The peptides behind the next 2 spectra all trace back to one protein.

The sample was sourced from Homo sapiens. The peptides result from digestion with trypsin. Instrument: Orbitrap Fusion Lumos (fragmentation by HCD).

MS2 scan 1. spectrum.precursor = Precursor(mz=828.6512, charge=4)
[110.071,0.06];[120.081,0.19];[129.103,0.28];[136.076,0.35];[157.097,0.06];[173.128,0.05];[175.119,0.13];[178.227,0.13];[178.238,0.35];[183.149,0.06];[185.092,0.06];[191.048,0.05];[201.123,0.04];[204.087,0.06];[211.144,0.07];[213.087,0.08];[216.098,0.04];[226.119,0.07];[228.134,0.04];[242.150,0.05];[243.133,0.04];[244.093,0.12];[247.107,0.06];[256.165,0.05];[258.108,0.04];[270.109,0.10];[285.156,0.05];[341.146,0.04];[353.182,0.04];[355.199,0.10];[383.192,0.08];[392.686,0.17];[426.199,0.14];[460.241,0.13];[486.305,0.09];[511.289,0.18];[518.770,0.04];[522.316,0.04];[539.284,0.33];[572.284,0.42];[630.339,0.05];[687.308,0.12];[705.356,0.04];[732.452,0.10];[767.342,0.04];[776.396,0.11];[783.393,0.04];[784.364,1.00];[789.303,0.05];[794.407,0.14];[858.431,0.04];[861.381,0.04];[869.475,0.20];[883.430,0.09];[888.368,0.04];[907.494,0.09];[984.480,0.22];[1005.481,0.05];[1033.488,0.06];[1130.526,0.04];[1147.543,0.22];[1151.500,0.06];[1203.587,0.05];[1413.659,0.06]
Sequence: [Carbamidomethyl]-VPDGLPSALEQLYMEHNNVYTVPDSYFR
Match confidence: probable
Next best: -
Fragment ions:
110.071 H immonium
120.081 F immonium
129.103 a1
136.076 Y immonium
157.097 b1
173.128 TV-CO internal
175.119 y1
183.149 LP-CO internal
185.092 PS internal
201.123 TV internal
211.144 LP internal
213.087 PD internal
242.150 QL internal
243.133 LE internal
258.108 EQ internal
270.109 PDG internal
355.199 GLPS internal
383.192 PDGL internal
392.686 y6(2+)
426.199 b4
511.289 a5
539.284 b5
572.284 y4
687.308 y5
705.356 b7-H2O
767.342 y6-NH3
776.396 b8-H2O
784.364 y6
794.407 b8
883.430 y7
907.494 b9
984.480 y8
1033.488 b18(2+)
1130.526 y9-NH3
1147.543 y9

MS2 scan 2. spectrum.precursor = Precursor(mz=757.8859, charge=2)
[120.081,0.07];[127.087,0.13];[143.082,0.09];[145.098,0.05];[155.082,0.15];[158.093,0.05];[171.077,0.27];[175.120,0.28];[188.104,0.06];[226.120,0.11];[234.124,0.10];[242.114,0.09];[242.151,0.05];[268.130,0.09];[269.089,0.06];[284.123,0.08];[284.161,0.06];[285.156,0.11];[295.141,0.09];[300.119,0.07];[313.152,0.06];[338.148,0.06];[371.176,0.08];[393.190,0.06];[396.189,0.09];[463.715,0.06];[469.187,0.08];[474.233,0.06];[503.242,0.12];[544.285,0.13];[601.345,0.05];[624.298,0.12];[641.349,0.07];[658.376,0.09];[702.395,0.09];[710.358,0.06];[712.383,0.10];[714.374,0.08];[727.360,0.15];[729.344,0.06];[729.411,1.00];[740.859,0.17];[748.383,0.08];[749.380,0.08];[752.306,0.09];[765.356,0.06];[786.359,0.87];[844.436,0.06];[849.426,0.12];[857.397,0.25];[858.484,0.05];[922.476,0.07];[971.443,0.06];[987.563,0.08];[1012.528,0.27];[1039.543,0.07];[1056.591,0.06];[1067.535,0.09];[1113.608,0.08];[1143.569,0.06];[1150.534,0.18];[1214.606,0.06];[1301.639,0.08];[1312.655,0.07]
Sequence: [Carbamidomethyl]-RSAMPADAPLC[Carbamidomethyl]LR
Match confidence: probable
Next best: -
Fragment ions:
158.093 y1-NH3
175.120 y1
284.123 PAD internal
371.176 PLC[Carbamidomethyl] internal
503.242 b4
641.349 y5-NH3
658.376 y5
712.383 y6-NH3
729.411 y6
786.359 b7
844.436 y7
857.397 b8
1012.528 y9
1039.543 a10
1067.535 b10
1143.569 y10
1214.606 y11
1301.639 y12

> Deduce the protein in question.
Fibromodulin (FMOD, Q06828).

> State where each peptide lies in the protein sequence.
VPDGLPSALEQLYMEHNNVYTVPDSYFR (238-265), RSAMPADAPLCLR (357-369).

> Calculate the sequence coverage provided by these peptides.
Of the 376 residues in the protein, the peptides cover 41, or 11%.